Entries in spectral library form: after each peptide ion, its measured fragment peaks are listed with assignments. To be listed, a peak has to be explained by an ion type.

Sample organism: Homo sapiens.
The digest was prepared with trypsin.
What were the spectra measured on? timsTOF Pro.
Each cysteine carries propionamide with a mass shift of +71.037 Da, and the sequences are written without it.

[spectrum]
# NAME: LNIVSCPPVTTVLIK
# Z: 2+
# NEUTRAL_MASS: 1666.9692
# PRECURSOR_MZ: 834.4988
# peak_mz INTENSITY assignment
967.621 100 y_9
1228.693 59 y_11
1141.661 31 y_10
228.138 31 b_2
341.219 30 b_3
440.288 22 b_4
1327.756 22 y_12
701.361 15 b_6
684.344 12 b_6-NH3
527.320 10 b_5
1440.841 10 y_13
674.454 8 y_6
871.568 7 y_8 isotope
870.571 7 y_8
484.313 5 y_9++
683.355 5 b_6-H2O
509.310 5 b_5-H2O
510.293 5 b_5-NH3
How sure: almost certain, 99%